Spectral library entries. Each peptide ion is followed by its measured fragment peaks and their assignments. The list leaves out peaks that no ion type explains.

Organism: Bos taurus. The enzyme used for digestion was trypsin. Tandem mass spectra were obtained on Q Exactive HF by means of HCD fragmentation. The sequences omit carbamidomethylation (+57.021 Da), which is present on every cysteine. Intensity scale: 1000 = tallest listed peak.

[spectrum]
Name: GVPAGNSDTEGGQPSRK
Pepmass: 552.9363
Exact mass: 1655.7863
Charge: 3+
'147.113': 278 [y1]
'157.097': 176 [b2]
'226.120': 125 [int(PAG)]
'243.108': 79 [int(AGN)]
'365.203': 92 [y7++]
'390.252': 73 [y3]
'480.247': 78 [y9++]
'487.300': 1000 [y4]
'500.907': 250 [y15+++]
'542.220': 188 [int(PAGNSD)]
'666.812': 216 [y13++]
'702.323': 269 [y14++]
'729.406': 370 [y7]
'750.856': 236 [y15++]
'858.444': 94 [y8]
Probability: 99%

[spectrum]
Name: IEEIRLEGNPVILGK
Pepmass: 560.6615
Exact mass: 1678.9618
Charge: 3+
'147.113': 411 [y1]
'169.133': 155 [int(PV-CO)]
'186.123': 144 [y2-H2O]
'187.108': 80 [y2-NH3]
'197.128': 161 [int(PV)]
'204.135': 672 [y2]
'215.139': 1000 [a2]
'243.134': 521 [b2]
'310.213': 93 [int(PVI)]
'313.716': 122 [y6++]
'317.218': 711 [y3]
'430.304': 305 [y4]
'529.374': 72 [y5]
'626.428': 306 [y6]
'641.360': 72 [b5]
'654.906': 106 [y12++]
'710.916': 75 [y13-NH3++]
'719.425': 374 [y13++]
'758.438': 138 [b14-H2O++]
'783.947': 440 [y14++]
'940.515': 70 [b8]
'1054.553': 199 [b9]
'1250.674': 133 [b11]
Probability: 99%